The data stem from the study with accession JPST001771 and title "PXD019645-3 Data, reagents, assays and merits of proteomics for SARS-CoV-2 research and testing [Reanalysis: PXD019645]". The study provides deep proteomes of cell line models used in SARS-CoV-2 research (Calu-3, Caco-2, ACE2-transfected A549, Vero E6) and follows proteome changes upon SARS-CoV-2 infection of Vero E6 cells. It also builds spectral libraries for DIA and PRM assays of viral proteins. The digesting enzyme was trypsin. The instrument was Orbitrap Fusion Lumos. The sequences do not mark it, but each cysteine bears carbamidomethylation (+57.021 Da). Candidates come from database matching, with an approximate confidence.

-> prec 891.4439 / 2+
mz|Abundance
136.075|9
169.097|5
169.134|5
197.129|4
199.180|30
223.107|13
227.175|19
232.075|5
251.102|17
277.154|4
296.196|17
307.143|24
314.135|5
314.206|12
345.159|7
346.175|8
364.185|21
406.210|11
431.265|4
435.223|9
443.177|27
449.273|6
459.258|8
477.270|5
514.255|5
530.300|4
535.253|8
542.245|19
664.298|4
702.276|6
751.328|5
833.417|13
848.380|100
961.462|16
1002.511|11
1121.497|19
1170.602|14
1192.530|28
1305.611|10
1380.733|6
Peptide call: LISYLACIPSEEVCK, 99%
Elemental formula: C78H128N18O25S2
Intensity explained: 87%
Bonds covered: 12 of 14
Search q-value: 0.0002
Neutral mass: 1780.873 Da
Order not shown by the fragments: C14-K15
Matched peaks: 136.075 is Y immonium | 199.180 is a2 | 223.107 is SY-CO internal | 227.175 is b2 | 232.075 is AC internal | 251.102 is SY internal | 277.154 is YL internal | 296.196 is b3-H2O | 307.143 is y2 | 314.135 is PSE internal | 314.206 is b3 | 345.159 is LAC internal | 346.175 is ISY-H2O internal | 364.185 is ISY internal | 406.210 is y3 | 435.223 is SYLA internal | 443.177 is PSEE internal | 449.273 is a4 | 459.258 is b4-H2O | 477.270 is b4 | 535.253 is y4 | 542.245 is PSEEV internal | 664.298 is y5 | 702.276 is PSEEVC internal | 751.328 is y6 | 848.380 is y7 | 961.462 is y8 | 1121.497 is y9 | 1192.530 is y10 | 1305.611 is y11